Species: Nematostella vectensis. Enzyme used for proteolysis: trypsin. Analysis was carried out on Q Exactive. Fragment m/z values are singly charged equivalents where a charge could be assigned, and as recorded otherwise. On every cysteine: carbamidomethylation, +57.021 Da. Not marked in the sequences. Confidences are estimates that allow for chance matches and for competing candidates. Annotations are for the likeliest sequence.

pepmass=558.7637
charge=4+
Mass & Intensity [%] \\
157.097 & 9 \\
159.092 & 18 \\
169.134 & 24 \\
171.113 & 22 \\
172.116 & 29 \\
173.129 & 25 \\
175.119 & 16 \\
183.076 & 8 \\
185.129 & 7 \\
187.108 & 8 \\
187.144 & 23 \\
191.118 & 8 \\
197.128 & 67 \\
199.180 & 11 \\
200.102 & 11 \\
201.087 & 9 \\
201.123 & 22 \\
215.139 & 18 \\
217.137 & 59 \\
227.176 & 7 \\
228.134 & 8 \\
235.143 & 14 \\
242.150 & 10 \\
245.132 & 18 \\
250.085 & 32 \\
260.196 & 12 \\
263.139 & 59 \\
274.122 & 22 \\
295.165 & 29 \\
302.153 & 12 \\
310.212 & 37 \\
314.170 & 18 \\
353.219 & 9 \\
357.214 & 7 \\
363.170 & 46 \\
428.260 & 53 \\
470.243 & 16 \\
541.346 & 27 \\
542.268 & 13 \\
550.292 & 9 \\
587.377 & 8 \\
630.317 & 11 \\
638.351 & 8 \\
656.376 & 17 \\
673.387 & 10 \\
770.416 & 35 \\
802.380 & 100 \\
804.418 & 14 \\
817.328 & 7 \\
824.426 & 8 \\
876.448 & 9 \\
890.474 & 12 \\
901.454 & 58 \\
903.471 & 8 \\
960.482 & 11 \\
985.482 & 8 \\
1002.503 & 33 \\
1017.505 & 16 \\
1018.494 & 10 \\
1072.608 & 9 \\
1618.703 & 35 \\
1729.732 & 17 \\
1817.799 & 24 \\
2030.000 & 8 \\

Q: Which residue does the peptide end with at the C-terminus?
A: Arginine, i.e. R.

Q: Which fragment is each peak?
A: 175.119 = y1 | 542.268 = y4 | 802.380 = y6 | 901.454 = y7 | 1002.503 = y8 | 1618.703 = y13 | 1817.799 = y15 | 245.132 = b2 | 302.153 = b3 | 985.482 = y8-NH3 | 1729.732 = y14-NH3 | 217.137 = a2 | 242.150 = internal-GLA

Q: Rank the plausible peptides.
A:
1. MLGLAQGCFDHTVPYTHER | 99%

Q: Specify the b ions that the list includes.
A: b2 and b3.

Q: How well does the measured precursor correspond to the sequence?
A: The error is +0.2 ppm relative to the theoretical m/z of 558.7636.

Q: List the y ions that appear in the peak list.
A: y1, y4, y6, y7, y8, y13 and y15.

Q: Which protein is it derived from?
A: Short/branched chain specific acyl-CoA dehydrogenase, mitochondrial (NEMVEDRAFT_v1g118418, A7SHB8), residues 253 to 271.